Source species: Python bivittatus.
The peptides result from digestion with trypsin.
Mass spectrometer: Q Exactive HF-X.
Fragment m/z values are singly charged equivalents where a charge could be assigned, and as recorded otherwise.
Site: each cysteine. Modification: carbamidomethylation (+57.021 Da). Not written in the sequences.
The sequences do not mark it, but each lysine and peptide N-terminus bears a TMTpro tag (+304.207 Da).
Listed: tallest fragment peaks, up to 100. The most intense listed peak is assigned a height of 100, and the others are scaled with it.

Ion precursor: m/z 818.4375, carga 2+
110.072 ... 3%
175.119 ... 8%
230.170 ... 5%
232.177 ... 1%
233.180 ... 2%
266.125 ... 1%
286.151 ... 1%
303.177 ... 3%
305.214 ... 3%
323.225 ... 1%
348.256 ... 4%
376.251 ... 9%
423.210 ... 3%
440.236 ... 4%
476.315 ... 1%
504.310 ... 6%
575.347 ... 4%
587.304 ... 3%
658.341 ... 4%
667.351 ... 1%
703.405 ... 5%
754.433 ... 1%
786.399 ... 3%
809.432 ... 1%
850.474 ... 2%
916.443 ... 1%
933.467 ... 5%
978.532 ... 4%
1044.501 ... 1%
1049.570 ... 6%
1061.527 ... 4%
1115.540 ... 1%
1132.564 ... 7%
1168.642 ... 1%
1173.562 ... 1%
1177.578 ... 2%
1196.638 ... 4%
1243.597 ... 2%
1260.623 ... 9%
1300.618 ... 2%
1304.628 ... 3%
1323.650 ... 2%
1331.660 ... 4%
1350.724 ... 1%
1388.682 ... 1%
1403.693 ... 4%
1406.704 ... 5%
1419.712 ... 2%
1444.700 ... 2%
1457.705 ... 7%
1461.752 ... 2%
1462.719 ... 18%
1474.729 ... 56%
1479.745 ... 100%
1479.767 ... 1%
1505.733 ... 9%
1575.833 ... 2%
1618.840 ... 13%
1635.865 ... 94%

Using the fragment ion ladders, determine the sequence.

The uncharged mass of the precursor at m/z 818.4375 (2+) is 1634.860 Da.

Stepping through the y ions from the C-terminus, beginning from water plus a proton (19.018):
y1 175.119: +156.101 = R
y2 303.177: +128.058 = Q
y3 440.236: +137.059 = H
y4 587.304: +147.068 = F
y5 658.341: +71.037 = A
y6 786.399: +128.058 = Q
y7 933.467: +147.068 = F
y8 1061.527: +128.060 = Q
y9 1132.564: +71.037 = A
y10 1260.623: +128.059 = Q
Beyond the last y ion, up to the whole peptide (MH+): 375.24 = A with the terminal +304.21

b ladder as read from the N-terminus, with a proton (1.007) as the base:
b1 376.251: +375.244 = A with the terminal +304.21
b2 504.310: +128.059 = Q
b3 575.347: +71.037 = A
b4 703.405: +128.058 = Q
b5 850.474: +147.069 = F
b6 978.532: +128.058 = Q
b7 1049.570: +71.038 = A
b8 1196.638: +147.068 = F
b10 1461.752: +265.114 = perhaps H + Q (order unknown)
From the last b ion to the whole peptide (MH+ - H2O): 156.11 = R

The matched sequence, AQAQFQAFHQR, has a theoretical mass of 1634.860 Da.

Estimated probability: 99%
Assignments: 175.119 = y1 | 303.177 = y2 | 440.236 = y3 | 587.304 = y4 | 658.341 = y5 | 786.399 = y6 | 933.467 = y7 | 1061.527 = y8 | 1132.564 = y9 | 1260.623 = y10 | 376.251 = b1 | 504.310 = b2 | 575.347 = b3 | 703.405 = b4 | 850.474 = b5 | 978.532 = b6 | 1049.570 = b7 | 1196.638 = b8 | 667.351 = b9++ | 1461.752 = b10 | 286.151 = y2-NH3 | 423.210 = y3-NH3 | 916.443 = y7-NH3 | 1044.501 = y8-NH3 | 1115.540 = y9-NH3 | 1243.597 = y10-NH3 | 348.256 = a1 | 476.315 = a2 | 1168.642 = a8 | 809.432 = precursor-H2O++ | 1635.865 = precursor | 110.072 = imm H | 305.214 = cleaved tag